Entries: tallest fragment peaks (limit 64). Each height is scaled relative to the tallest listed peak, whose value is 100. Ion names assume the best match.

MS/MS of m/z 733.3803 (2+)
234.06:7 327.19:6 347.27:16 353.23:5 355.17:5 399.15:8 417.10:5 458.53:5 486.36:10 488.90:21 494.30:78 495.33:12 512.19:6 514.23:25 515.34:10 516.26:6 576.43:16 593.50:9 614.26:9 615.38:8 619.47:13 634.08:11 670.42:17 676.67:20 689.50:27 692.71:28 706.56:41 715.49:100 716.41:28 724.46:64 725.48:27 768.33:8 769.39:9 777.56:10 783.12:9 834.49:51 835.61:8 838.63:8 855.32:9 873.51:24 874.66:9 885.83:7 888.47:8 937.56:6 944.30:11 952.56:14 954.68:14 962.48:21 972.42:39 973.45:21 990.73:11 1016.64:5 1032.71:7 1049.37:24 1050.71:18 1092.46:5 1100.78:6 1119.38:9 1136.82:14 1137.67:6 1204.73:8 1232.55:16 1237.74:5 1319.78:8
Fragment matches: 234.06 = y2+, 347.27 = y3+, 494.30 = y4+, 593.50 = y5+, 706.56 = y6+, 777.56 = y7+, 834.49 = y8+, 962.48 = y9+, 1049.37 = y10+, 1136.82 = y11+, 1237.74 = y12+, 619.47 = y12++, 417.10 = b4+, 873.51 = b9+, 972.42 = b10+, 1119.38 = b11+, 1232.55 = b12+, 1319.78 = b13+, 576.43 = y5-NH3+, 1032.71 = y10-NH3+, 399.15 = b4-H2O+, 486.36 = b5-H2O+, 614.26 = b6-H2O+, 855.32 = b9-H2O+, 689.50 = y6-NH3+ or b7+, 724.46 = prec-H2O++, 495.33 = y4+ isotope, 835.61 = y8+ isotope, 874.66 = b9+ isotope, 973.45 = b10+ isotope, 1137.67 = y11+ isotope
Call: (ac)-ADTSSQGALVFLSK
Confidence in the match: 0.85
Next best: something unlisted (confidence 0.15)
Modified residues: acetylation on the N-terminus
Theoretical neutral mass: 1464.7460 Da
From protein: FMR1-interacting protein NUFIP2 (NUFIP2, Q7Z417)
Protein's organism: Homo sapiens
Observed mass: 1464.746 Da

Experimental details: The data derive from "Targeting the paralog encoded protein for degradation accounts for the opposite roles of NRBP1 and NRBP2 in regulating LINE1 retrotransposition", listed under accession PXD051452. The sample was sourced from Homo sapiens. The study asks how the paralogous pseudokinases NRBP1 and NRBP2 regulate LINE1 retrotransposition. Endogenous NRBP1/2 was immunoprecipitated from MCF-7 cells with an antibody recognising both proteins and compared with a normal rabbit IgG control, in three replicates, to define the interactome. Recorded for this sample: strain: MCF-7; material: cells; extract: immunoprecipitate, in-gel trypsin digest. Protease: trypsin. Fragment tolerance: 0.5 m/z.